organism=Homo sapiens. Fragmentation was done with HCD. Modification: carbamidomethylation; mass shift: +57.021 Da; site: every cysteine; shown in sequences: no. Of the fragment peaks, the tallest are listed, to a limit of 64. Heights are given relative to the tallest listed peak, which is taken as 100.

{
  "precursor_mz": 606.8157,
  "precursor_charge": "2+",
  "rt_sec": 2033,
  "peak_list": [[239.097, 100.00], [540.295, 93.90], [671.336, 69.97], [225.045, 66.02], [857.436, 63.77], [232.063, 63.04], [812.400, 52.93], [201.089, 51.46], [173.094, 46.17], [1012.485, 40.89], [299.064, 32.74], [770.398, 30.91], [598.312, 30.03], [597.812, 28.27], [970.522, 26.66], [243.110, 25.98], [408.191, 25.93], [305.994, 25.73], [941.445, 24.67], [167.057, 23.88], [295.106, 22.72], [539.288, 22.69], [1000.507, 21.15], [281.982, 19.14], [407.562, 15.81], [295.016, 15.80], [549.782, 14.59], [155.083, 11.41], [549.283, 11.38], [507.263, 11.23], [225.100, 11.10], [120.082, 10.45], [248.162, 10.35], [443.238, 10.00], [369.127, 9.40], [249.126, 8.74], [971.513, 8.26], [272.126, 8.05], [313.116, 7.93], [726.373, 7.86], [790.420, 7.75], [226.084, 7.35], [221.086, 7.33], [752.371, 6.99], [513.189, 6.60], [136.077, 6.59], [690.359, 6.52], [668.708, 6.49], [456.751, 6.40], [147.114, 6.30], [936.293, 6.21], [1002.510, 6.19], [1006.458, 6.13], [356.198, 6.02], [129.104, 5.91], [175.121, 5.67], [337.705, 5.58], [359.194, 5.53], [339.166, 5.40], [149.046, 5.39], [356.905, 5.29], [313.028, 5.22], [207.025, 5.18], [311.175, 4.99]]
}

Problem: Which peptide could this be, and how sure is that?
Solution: QNLSVMPPNGR
Certainty: 0.99
Other possibilities: none close

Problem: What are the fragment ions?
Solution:
175.121,y1
225.100,b2-H2O
226.084,b2-NH3
243.110,b2
339.166,b3-NH3
356.198,b3
443.238,y4
540.295,y5
597.812,precursor-H2O^2
598.312,precursor-NH3^2
671.336,y6
752.371,b7-H2O
770.398,b7
857.436,y8
970.522,y9

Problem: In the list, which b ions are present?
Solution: b2, b3 and b7.

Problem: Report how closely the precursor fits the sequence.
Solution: Calc. m/z 606.8113, error +7.2 ppm.

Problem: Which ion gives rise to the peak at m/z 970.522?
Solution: The annotation at m/z 970.522 is y9, which stands for the last 9 residues (LSVMPPNGR), charge 1+.